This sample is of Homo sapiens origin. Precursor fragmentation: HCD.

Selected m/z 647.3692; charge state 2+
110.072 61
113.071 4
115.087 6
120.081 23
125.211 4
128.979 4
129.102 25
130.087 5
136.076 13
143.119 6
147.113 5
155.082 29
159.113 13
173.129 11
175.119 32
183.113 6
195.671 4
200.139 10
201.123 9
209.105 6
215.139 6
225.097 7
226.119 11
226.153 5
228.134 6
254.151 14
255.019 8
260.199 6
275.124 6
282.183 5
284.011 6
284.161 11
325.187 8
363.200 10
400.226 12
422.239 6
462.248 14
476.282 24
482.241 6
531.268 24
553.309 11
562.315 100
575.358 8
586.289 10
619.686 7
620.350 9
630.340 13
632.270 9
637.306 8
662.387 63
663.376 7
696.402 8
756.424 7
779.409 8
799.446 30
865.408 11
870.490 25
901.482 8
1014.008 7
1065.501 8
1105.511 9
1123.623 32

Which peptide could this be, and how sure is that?
GIPGVAHSVISTR
ID confidence: secure

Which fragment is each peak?
562.315 is y11++ | 662.387 is y6 | 110.072 is Imm-H | 175.119 is y1 | 1123.623 is y11 | 799.446 is y7 | 155.082 is int. PG | 870.490 is y8 | 476.282 is y4 | 254.151 is int. PGV | 462.248 is int. PGVAH | 400.226 is y7++ | 553.309 is y11-H2O++ | 173.129 is int. IS-CO | 363.200 is y3 | 201.123 is int. IS | 575.358 is y5 | 325.187 is b4 | 225.097 is int. HS | 143.119 is a2 | 209.105 is int. AH | 228.134 is int. GVA | 183.113 is int. IS-H2O

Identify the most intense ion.
m/z 562.315, ion y11++, the last 11 residues (PGVAHSVISTR), charge 2+.